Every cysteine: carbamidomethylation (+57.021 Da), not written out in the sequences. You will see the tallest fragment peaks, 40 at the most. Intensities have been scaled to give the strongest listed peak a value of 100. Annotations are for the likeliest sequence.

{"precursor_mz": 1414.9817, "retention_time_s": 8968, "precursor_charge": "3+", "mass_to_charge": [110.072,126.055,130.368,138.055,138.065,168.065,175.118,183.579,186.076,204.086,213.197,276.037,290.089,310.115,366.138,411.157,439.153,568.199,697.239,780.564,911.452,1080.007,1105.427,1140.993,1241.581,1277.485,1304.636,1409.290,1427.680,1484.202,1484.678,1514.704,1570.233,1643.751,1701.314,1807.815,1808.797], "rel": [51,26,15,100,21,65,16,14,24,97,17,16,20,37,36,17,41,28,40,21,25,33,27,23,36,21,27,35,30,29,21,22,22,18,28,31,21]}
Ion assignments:
- y_1 +R, 175.118
- y_8, 911.452
- y_11 +GCI, 1241.581
- y_13 +CL, 1514.704
- b_3 +DGH, 310.115
- b_4 +E, 439.153
- b_5 +E, 568.199
- b_6 +E, 697.239
- b_9 +FNF, 1105.427
- b_11 +GD, 1277.485
- b_31-H2O 2+, 1808.797
- precursor-NH3 3+, 1409.290
- imm H, 110.072
Sequence: DGHEEEFNFGDIFVHQAIHTIEYCLGCISNTASYLR
Match probability: 0.90
PTMs: only the fixed ones; Share of listed intensity explained: 35%; Bond coverage: 10 of 35; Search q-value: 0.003; Protein match: V-type proton ATPase 116 kDa subunit a 4 (Atp6v0a4, Q920R6); Taxon: Mus musculus

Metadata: Taxonomy: Mus musculus. Sample conditions: genotype: wild type; material: kidney; extract: integral membrane fraction (carbonate-extracted); time: adult. The digesting enzyme was trypsin.